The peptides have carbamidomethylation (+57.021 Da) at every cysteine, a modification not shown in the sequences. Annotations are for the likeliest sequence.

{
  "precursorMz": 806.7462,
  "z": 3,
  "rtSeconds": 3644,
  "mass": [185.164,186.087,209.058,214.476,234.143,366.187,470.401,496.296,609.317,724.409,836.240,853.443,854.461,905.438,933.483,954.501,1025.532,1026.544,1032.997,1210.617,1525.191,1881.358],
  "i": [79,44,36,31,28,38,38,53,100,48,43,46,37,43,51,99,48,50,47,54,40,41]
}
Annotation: {"y4": 496.296, "y6 +ID": 724.409, "y7 +E": 853.443, "y8 +T": 954.501, "y9 +A": 1025.532, "y11 +GQ": 1210.617, "b5": 609.317, "b9": 933.483, "y3-NH3": 366.187, "internal QG": 186.087, "y9 M+1": 1026.544}
First choice: VMIHQPLGGFQGQATEIDIHAR
Confidence in the match: 90%
Lower-ranked matches: n/a
Mods: none
Molecular formula: C106H168N32O31S
Explained intensity: 58%
Backbone bonds with an ion: 8 of 21
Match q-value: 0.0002

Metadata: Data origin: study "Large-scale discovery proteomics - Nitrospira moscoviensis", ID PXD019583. Taxon: Nitrospira moscoviensis. Sample details: run type: fraction series; strain: M-1; genome: NZ_CP011801.1; material: cells; medium: NOB mineral salts medium with nitrite; setting: membrane bioreactor, steady state; extract: soluble protein fraction, high pH reversed-phase fractionated; fraction: high pH fraction 7. Digestion of the proteins employed trypsin. MS instrument: Q Exactive.